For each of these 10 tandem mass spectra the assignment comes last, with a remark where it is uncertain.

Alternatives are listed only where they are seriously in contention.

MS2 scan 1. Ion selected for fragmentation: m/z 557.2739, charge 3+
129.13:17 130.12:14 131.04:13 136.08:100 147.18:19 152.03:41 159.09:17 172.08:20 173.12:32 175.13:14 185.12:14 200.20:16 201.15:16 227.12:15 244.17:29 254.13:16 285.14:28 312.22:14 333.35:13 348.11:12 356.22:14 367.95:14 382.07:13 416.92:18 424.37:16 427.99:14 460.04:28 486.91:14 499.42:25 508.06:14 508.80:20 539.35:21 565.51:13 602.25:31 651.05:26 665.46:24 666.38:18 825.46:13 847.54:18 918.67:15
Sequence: ASIGNIALS(ph)PS(ph)PVRK
Reliability: 99%
Modified residues: phosphorylation on S9 and phosphorylation on S11
Taxon: Mus musculus
Ion assignments: 152.03 is y2++; 244.17 is a3; 651.05 is y12-H3PO4++; 499.42 is y4; 665.46 is y6-H3PO4; 539.35 is b6-NH3; 147.18 is y1; 416.92 is y7-H3PO4++; 129.13 is y1-H2O; 159.09 is b2; 254.13 is b3-H2O; 565.51 is y10-H3PO4++

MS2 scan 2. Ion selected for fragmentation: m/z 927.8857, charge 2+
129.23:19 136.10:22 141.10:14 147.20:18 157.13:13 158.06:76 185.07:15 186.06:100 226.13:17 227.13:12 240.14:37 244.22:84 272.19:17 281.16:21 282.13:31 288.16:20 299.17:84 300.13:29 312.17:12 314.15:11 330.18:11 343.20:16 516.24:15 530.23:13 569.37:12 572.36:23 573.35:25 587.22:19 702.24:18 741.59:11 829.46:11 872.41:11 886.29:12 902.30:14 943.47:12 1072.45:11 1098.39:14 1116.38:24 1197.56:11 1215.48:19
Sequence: NAIPSDSEADS(ph)DTEVPK
Reliability: 90%
Runners-up: NAIPSDSEADSDT(ph)EVPK, 5%
Modified residues: phosphorylation on S11
Taxon: Mus musculus
Ion assignments for the leading candidate: 186.06 is b2; 244.22 is y2; 299.17 is b3; 158.06 is a2; 282.13 is b3-NH3; 573.35 is y5; 281.16 is b3-H2O; 147.20 is y1; 226.13 is y2-H2O; 343.20 is y3; 943.47 is y9-H3PO4; 1072.45 is y10-H3PO4; 872.41 is y8-H3PO4

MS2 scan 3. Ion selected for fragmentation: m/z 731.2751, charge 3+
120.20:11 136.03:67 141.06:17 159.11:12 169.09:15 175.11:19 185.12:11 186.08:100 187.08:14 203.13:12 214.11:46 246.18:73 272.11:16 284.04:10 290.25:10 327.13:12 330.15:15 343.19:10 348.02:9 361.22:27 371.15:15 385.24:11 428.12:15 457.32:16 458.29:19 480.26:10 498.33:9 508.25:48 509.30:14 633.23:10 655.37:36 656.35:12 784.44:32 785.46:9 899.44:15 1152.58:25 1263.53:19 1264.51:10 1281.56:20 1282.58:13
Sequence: NVLSDS(ph)VESS(ph)DDEFFDAR
Reliability: 20%
Runners-up: NVLS(ph)DSVESS(ph)DDEFFDAR, 20%; NVLSDSVES(ph)S(ph)DDEFFDAR, 15%; NVLSDS(ph)VES(ph)SDDEFFDAR, 15%
Ion assignments for the leading candidate: 186.08 is a2; 246.18 is y2; 508.25 is y4; 214.11 is b2; 655.37 is y5; 784.44 is y6; 361.22 is y3; 175.11 is y1; 457.32 is b9-H3PO4++; 899.44 is y7; 509.30 is y4 13C; 656.35 is y5 13C; 327.13 is b3; 120.20 is immonium F; 343.19 is y3-H2O; 785.46 is y6 13C

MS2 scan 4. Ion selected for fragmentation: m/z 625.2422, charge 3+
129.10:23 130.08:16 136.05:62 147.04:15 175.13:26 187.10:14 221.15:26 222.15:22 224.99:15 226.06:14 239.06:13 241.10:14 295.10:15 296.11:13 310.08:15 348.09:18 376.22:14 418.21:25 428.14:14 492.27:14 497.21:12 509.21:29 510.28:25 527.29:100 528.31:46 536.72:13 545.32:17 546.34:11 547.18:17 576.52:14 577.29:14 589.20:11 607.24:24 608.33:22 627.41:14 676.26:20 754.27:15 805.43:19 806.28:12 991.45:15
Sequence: KGS(ph)GSEQEGEEEEGGER
Reliability: 60%
Runners-up: KGSGS(ph)EQEGEEEEGGER, 40%
Taxon: Mus musculus
Ion assignments for the leading candidate: 175.13 is y1; 418.21 is y4; 676.26 is y6; 805.43 is y7; 547.18 is y5; 754.27 is b7; 991.45 is y9; 497.21 is b5; 806.28 is y7 13C

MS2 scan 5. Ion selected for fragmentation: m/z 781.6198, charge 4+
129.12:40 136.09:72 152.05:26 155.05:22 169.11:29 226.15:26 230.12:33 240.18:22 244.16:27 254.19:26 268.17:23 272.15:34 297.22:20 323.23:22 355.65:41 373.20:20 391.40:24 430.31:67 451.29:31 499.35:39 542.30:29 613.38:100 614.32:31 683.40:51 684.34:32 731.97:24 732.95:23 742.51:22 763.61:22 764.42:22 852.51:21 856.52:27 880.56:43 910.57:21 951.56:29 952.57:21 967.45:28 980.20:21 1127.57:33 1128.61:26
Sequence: none found

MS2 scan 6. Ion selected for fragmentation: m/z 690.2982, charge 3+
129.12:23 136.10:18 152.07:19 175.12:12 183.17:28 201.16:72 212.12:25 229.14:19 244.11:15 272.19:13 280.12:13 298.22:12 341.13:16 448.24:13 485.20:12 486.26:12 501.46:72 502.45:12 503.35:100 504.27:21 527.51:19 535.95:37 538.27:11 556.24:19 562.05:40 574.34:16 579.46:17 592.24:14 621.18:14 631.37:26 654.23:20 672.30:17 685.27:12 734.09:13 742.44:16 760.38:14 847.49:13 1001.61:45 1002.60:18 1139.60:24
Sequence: unidentified

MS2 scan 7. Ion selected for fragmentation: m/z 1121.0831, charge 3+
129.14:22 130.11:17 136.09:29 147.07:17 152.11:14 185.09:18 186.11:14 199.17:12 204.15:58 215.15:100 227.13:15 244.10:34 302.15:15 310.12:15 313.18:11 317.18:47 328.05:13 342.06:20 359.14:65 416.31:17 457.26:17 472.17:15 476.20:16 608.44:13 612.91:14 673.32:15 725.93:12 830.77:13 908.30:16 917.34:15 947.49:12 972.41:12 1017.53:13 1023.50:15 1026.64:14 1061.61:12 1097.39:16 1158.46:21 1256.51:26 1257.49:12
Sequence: DQDLYS(ph)DKS(ph)DKENDPEHDES(ph)DNEVLGK
Reliability: 90%
Runners-up: DQDLY(ph)SDKS(ph)DKENDPEHDES(ph)DNEVLGK, 5%
Modified residues: phosphorylation on S6, phosphorylation on S9 and phosphorylation on S20
Taxon: Mus musculus
Ion assignments for the leading candidate: 359.14 is b3; 204.15 is y2; 317.18 is y3; 244.10 is b2; 136.09 is immonium Y; 129.14 is y1-H2O; 342.06 is b3-NH3; 416.31 is y4; 147.07 is y1; 1097.39 is b18-H3PO4++; 472.17 is b4; 917.34 is b7; 227.13 is b2-NH3; 1026.64 is y18-H3PO4++; 612.91 is y11-H3PO4++; 725.93 is y13-H3PO4++; 972.41 is y9-H3PO4

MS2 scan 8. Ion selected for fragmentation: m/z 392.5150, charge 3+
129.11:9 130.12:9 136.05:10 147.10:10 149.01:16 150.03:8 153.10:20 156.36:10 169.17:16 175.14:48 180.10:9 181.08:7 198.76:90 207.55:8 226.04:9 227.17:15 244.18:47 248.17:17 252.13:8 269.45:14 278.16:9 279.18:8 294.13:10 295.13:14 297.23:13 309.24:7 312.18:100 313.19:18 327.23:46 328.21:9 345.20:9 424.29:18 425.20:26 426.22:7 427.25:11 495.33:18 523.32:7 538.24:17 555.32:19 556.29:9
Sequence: SRT(ph)PVQDHR
Reliability: 95%
Modified residues: phosphorylation on T3
Taxon: Mus musculus
Ion assignments: 312.18 is y2; 175.14 is y1; 244.18 is b2; 327.23 is b3-H3PO4; 425.20 is b3; 555.32 is y4; 227.17 is b2-NH3; 427.25 is y3; 278.16 is y4++; 556.29 is y4 13C; 523.32 is b5-H3PO4; 426.22 is b3 13C

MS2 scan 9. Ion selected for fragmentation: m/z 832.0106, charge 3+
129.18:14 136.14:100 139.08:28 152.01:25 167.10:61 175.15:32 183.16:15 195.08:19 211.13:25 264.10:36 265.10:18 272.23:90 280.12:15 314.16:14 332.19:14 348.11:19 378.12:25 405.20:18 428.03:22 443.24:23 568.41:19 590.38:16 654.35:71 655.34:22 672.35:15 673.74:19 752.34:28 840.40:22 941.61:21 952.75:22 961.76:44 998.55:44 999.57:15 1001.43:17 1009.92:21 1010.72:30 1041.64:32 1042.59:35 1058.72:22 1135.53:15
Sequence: LPS(ph)PPNTVDMEHGTWPSES(ph)PR
Reliability: 60%
Runners-up: LPS(ph)PPNTVDMEHGTWPS(ph)ESPR, 30%
Taxon: Mus musculus
Ion assignments for the leading candidate: 272.23 is y2; 654.35 is y6-H3PO4; 961.76 is y16++ or y17-H3PO4++; 998.55 is y9-H3PO4; 175.15 is y1; 1010.72 is y17++; 752.34 is y6; 378.12 is b3; 211.13 is b2; 840.40 is y7-H3PO4; 568.41 is y10-H3PO4++ or y4; 1001.43 is b9; 1135.53 is y10-H3PO4; 999.57 is y9-H3PO4 13C; 183.16 is a2; 280.12 is b3-H3PO4

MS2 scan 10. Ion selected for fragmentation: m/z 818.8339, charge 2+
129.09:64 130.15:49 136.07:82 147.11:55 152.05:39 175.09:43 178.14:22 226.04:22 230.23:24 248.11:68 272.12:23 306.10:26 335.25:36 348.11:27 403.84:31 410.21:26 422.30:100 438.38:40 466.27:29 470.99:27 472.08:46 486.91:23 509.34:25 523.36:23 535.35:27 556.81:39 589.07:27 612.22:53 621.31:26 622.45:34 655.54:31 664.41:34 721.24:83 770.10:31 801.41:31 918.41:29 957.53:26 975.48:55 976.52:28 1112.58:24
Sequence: ISQHGGS(ph)S(ph)TSLSSTK
Reliability: 35%
Runners-up: ISQHGGSS(ph)T(ph)SLSSTK, 20%; ISQHGGS(ph)ST(ph)SLSSTK, 20%; ISQHGGS(ph)STS(ph)LSSTK, 10%
Ion assignments for the leading candidate: 422.30 is y4; 248.11 is y2; 129.09 is y1-H2O; 147.11 is y1; 335.25 is y3; 622.45 is y6; 770.10 is prec-H3PO4++; 466.27 is b4; 535.35 is y5; 230.23 is y2-H2O; 523.36 is b5

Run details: The sample was obtained from Mus musculus. Recorded on Orbitrap Fusion Lumos. MS2 resolution: low (0.5 m/z tolerance).